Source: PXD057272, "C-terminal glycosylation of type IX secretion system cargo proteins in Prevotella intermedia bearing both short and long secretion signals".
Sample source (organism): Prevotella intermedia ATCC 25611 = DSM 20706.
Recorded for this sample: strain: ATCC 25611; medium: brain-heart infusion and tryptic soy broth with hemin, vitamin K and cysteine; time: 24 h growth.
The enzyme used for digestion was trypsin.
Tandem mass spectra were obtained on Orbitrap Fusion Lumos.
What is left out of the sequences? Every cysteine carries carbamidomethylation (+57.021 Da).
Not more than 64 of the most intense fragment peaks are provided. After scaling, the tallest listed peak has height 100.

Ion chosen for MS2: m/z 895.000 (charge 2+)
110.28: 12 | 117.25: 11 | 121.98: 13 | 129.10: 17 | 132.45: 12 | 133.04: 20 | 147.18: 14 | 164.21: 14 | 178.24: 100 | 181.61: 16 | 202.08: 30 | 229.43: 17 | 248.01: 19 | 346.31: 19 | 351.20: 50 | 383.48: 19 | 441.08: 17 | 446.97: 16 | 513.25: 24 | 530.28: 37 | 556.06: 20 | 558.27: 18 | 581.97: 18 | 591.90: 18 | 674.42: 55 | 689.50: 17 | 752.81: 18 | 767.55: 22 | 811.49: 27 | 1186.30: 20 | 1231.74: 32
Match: LGCNLIVAHHPLIFGK (confidence 90%)
Mods: only the fixed ones | Calculated monoisotopic mass: 1787.9869 Da | Intensity explained: 35% | Backbone bonds with an ion: 4 of 15 | Neutral mass: 1787.985 Da | Residues the ladder does not order: L1-L5, I6-H9, P11-I13, F14-K16
Marked peaks:
110.28: 12 ? | 117.25: 11 ? | 121.98: 13 ? | 129.10: 17 y(1)-H2O | 132.45: 12 ? | 133.04: 20 immonium C(cam) | 147.18: 14 ? | 164.21: 14 ? | 178.24: 100 ? | 181.61: 16 ? | 202.08: 30 ? | 229.43: 17 ? | 248.01: 19 ? | 346.31: 19 ? | 351.20: 50 y(3) | 383.48: 19 ? | 441.08: 17 ? | 446.97: 16 ? | 513.25: 24 ? | 530.28: 37 a(5) | 556.06: 20 ? | 558.27: 18 b(5) | 581.97: 18 ? | 591.90: 18 ? | 674.42: 55 y(6) | 689.50: 17 ? | 752.81: 18 ? | 767.55: 22 ? | 811.49: 27 y(7) | 1186.30: 20 ? | 1231.74: 32 y(11)